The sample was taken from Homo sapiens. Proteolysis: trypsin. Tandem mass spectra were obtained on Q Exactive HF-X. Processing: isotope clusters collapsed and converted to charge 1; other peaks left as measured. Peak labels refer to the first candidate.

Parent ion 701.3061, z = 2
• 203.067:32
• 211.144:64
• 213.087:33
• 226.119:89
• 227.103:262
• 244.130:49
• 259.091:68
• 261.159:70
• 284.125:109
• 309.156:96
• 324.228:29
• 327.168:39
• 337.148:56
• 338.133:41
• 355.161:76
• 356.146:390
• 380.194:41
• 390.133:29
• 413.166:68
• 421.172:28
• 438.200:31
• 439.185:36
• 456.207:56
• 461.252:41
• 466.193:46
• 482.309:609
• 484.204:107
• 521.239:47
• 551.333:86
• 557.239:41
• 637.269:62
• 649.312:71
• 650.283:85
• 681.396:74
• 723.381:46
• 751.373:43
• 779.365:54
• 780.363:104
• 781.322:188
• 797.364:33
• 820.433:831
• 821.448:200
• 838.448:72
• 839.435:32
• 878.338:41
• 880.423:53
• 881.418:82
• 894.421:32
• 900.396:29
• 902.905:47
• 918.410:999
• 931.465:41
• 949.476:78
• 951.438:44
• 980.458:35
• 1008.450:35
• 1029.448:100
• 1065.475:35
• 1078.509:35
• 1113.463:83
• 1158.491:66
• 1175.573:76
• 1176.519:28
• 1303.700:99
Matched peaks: {"482.309": "y4", "649.312": "y5 +S[Phospho]", "918.410": "y8 +PGD", "226.119": "b3 +AGP", "355.161": "b4 +E", "484.204": "b5 +E", "551.333": "y5-H3PO4", "723.381": "y7-H3PO4", "820.433": "y8-H3PO4", "900.396": "y8-H2O", "949.476": "y9-H3PO4", "1029.448": "y9-H2O", "1078.509": "y10-H3PO4", "1158.491": "y10-H2O", "1175.573": "y11-H3PO4", "337.148": "b4-H2O", "466.193": "b5-H2O", "327.168": "a4", "456.207": "a5", "211.144": "internal-PL", "227.103": "internal-PE", "259.091": "internal-EE", "284.125": "internal-GPE", "338.133": "internal-PEE-H2O", "356.146": "internal-PEE", "413.166": "internal-GPEE"}
Best hit: AGPEEPGDS[Phospho]PPLR (high)
Monoisotopic mass: 1400.5973 Da
Matched intensity: 67%
Cleavages seen: 5 of 12
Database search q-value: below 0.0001
Order not shown by the fragments: A1-P3, P6-D8, P10-R13